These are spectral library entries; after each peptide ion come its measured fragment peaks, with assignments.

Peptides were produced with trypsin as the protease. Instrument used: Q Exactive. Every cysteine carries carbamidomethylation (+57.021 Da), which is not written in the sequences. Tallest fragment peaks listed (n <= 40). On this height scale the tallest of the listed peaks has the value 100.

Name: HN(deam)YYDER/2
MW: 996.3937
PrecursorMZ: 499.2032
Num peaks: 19
158.091 1 y1-NH3
175.118 31 y1
181.108 7
235.082 3 b2-H2O
249.098 5
253.092 51 b2
267.108 3
279.096 2 internal N(deam)Y
286.150 1 y2-H2O
304.160 100 y2
398.143 9 b3-H2O
416.156 5 b3
508.261 1
582.249 4 y4
618.318 3
694.244 19 b5
731.400 7
745.311 35 y5
860.339 49 y6
P(correct): 99%

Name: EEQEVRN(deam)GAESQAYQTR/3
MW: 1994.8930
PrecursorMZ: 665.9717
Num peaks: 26
175.118 20 y1
231.097 10 a2
241.081 30 b2-H2O
258.107 14 internal EQ
276.165 10 y2
369.139 26 b3-H2O
404.224 19 y3
498.181 10 b4-H2O
567.286 81 y4
628.302 4
638.322 100 y5
656.820 11
691.326 16 y12++
740.854 4 y13++
749.353 5 y6-NH3
766.380 28 y6
805.383 4 y14++
805.880 17
853.413 36 y7
861.394 4
869.407 15 y15++
869.908 22 y15++ isotope
925.397 16 b8-H2O
996.434 18 b9-H2O
1110.509 4 y10
1125.476 14 b10-H2O
P(correct): 98%

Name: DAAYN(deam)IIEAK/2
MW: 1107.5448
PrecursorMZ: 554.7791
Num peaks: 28
141.065 5
147.112 10 y1
159.075 70 a2
175.118 15
185.164 3
187.070 100 b2
187.143 13
191.117 3
207.112 11
215.137 5
218.149 18 y2
258.107 33 b3
329.180 10 y3-H2O
347.190 11 y3
350.132 7 internal AYN(deam)
434.740 7
460.273 14 y4
545.338 12
546.303 6
546.799 6
573.356 24 y5
688.383 53 y6
731.416 18
790.406 5
851.445 41 y7
868.475 10
889.471 6
922.483 27 y8
P(correct): 99%